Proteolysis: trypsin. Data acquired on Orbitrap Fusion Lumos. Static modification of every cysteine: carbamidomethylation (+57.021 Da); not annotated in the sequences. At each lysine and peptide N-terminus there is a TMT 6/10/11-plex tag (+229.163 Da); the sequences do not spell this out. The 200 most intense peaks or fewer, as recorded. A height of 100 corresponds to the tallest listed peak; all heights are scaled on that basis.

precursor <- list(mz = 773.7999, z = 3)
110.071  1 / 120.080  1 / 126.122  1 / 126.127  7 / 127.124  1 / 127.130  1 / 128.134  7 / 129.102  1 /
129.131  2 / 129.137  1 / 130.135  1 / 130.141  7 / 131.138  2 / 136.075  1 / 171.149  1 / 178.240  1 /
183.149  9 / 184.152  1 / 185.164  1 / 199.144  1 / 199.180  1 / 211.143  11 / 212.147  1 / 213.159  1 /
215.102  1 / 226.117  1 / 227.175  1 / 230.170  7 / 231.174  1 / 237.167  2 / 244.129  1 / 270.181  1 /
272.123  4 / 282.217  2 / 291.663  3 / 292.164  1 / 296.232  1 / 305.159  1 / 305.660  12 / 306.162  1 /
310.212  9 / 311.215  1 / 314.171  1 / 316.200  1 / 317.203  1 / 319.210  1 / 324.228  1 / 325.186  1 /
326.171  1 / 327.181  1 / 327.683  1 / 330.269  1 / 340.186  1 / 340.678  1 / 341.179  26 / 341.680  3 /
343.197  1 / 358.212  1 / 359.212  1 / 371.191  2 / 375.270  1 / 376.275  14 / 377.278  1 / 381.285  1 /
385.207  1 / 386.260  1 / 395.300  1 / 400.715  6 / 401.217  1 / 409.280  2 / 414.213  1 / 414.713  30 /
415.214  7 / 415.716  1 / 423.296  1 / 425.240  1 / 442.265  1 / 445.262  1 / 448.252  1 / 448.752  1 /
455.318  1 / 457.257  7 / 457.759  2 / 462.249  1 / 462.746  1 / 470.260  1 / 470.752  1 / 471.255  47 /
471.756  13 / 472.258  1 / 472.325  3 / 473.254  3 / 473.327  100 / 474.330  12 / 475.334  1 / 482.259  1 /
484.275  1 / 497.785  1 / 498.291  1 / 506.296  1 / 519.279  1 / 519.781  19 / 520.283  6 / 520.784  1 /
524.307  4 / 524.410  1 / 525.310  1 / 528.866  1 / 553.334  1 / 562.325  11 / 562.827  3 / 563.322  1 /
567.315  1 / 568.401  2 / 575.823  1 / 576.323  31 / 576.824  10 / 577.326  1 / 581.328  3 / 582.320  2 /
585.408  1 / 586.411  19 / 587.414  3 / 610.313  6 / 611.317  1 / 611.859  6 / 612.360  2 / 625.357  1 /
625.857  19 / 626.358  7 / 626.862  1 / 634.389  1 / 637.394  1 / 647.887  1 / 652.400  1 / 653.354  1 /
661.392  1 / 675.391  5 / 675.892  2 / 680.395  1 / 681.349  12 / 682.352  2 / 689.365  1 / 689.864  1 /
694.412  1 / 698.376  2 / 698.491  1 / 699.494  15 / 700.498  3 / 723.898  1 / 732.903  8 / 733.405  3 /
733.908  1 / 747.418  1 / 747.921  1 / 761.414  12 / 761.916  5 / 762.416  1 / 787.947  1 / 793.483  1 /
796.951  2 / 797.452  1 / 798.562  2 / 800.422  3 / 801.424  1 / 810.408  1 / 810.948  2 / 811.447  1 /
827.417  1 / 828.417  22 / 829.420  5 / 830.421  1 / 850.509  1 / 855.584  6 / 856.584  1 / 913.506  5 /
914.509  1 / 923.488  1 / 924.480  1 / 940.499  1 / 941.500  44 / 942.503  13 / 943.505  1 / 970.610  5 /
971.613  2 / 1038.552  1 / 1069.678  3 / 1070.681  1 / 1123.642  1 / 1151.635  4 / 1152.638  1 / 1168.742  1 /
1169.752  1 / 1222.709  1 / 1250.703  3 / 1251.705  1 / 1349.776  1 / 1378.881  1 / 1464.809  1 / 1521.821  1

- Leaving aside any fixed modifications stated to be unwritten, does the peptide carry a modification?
  No, none to report.

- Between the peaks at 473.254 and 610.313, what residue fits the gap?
  Peak-to-peak difference 137.059; matches histidine (H), residue mass 137.059.

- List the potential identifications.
  ENHAFLPIVVDGVLLPK
Confidence in the match: very strong

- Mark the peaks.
  376.275	y1
473.327	y2
237.167	y2^2+
586.411	y3
699.494	y4
798.562	y5
855.584	y6
970.610	y7
1069.678	y8
1168.742	y9
1378.881	y11
359.212	b1
473.254	b2
610.313	b3
305.660	b3^2+
681.349	b4
341.179	b4^2+
828.417	b5
414.713	b5^2+
941.500	b6
471.255	b6^2+
1038.552	b7
519.781	b7^2+
1151.635	b8
576.323	b8^2+
1250.703	b9
625.857	b9^2+
1349.776	b10
675.391	b10^2+
1464.809	b11
732.903	b11^2+
1521.821	b12
761.414	b12^2+
810.948	b13^2+
455.318	y2-H2O
568.401	y3-H2O
810.408	b5-H2O
923.488	b6-H2O
462.249	b6-H2O^2+
567.315	b8-H2O^2+
723.898	b11-H2O^2+
445.262	a2
582.320	a3
653.354	a4
800.422	a5
913.506	a6
1123.642	a8
1222.709	a9
171.149	int. VV-CO
183.149	int. LP-CO
185.164	int. IV-CO
199.144	int. VV
199.180	int. LL-CO
211.143	int. LP
213.159	int. IV
215.102	int. VD
227.175	int. LL
270.181	int. GVL
272.123	int. VDG
310.212	int. PIV
314.171	int. VVD
324.228	int. LPI
358.212	int. FLP
371.191	int. VVDG
385.207	int. DGVL
409.280	int. PIVV
423.296	int. LPIV
524.307	int. PIVVD
581.328	int. PIVVDG
110.071	imm. H
120.080	imm. F
230.170	intact tag
126.122	reporter ion
126.127	reporter ion
127.124	reporter ion
127.130	reporter ion
128.134	reporter ion
129.131	reporter ion
129.137	reporter ion
130.135	reporter ion
130.141	reporter ion
131.138	reporter ion
184.152	int. LP-CO iso1
212.147	int. LP iso1
231.174	intact tag iso1
306.162	b3^2+ iso1
311.215	int. PIV iso1
341.680	b4^2+ iso1
377.278	y1 iso1
415.214	b5^2+ iso1
415.716	b5^2+ iso2
471.756	b6^2+ iso1
472.258	b6^2+ iso2
474.330	y2 iso1
475.334	y2 iso2
520.283	b7^2+ iso1
520.784	b7^2+ iso2
525.310	int. PIVVD iso1
576.824	b8^2+ iso1
577.326	b8^2+ iso2
587.414	y3 iso1
611.317	b3 iso1
626.358	b9^2+ iso1
626.862	b9^2+ iso2
675.892	b10^2+ iso1
682.352	b4 iso1
700.498	y4 iso1
733.405	b11^2+ iso1
733.908	b11^2+ iso2
761.916	b12^2+ iso1
762.416	b12^2+ iso2
801.424	a5 iso1
811.447	b13^2+ iso1
829.420	b5 iso1
830.421	b5 iso2
856.584	y6 iso1
914.509	a6 iso1
942.503	b6 iso1
943.505	b6 iso2
971.613	y7 iso1
1070.681	y8 iso1
1152.638	b8 iso1
1169.752	y9 iso1
1251.705	b9 iso1

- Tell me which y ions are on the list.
  y1, y2, y3, y4, y5, y6, y7, y8, y9 and y11.

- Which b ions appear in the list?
  b1, b2, b3, b4, b5, b6, b7, b8, b9, b10, b11, b12 and b13.

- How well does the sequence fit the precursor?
  The calculated m/z equals 773.7995; accordingly, the error equals +0.5 ppm.